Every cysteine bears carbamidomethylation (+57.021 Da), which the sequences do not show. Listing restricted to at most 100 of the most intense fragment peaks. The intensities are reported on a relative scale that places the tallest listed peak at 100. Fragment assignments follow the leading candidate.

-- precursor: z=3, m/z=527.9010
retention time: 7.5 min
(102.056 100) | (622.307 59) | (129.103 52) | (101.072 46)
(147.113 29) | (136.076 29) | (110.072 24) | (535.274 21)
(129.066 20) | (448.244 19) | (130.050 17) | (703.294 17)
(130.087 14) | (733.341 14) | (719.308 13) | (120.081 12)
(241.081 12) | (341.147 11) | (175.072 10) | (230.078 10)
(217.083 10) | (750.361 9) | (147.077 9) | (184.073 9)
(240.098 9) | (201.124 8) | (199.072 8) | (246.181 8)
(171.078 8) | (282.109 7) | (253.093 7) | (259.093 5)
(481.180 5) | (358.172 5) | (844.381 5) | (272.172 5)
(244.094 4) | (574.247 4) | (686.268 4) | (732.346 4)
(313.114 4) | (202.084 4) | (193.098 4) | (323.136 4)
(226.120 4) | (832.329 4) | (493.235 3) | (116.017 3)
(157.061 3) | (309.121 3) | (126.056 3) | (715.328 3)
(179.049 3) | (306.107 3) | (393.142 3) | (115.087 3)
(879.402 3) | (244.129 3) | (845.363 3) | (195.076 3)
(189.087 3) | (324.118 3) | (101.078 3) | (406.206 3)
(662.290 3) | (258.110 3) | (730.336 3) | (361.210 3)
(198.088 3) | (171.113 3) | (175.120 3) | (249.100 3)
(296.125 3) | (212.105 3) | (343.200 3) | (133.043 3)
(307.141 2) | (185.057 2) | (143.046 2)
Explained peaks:
* 147.113 = y1
* 246.181 = y2
* 361.210 = y3
* 448.244 = y4
* 535.274 = y5
* 622.307 = y6
* 750.361 = y7
* 879.402 = y8
* 230.078 = b2
* 358.172 = b3
* 574.247 = b5
* 703.294 = b6
* 832.329 = b7
* 129.103 = y1-H2O
* 130.087 = y1-NH3
* 343.200 = y3-H2O
* 732.346 = y7-H2O
* 733.341 = y7-NH3
* 341.147 = b3-NH3
* 171.078 = b3-NH3++
* 686.268 = b6-NH3
* 202.084 = a2
* 101.072 = immonium Q
* 102.056 = immonium E
Candidate: NDKSEEEQSSSS[+27.9949]VK
Probability: 85%
Chemical formula: C61H100N18O31; Bond coverage: 11 of 13; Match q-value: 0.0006; Protein's organism: Homo sapiens; Observed mass: 1580.681 Da; Order not shown by the fragments: N1-D2, S4-E5

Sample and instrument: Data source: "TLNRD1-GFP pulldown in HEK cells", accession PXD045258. Sampled organism(s): Homo sapiens. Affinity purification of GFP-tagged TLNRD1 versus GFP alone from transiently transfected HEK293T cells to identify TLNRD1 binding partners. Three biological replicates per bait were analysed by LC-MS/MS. Sample conditions: strain: HEK293T; material: cell lysate; genotype: transient expression of GFP-TLNRD1; treatment: GFP-TLNRD1 bait; medium: DMEM with 10% fetal bovine serum; extract: GFP-Trap pulldown. Enzymatic digestion was performed using trypsin. The fragmentation method was HCD, and the measurements were made on Orbitrap Fusion Lumos.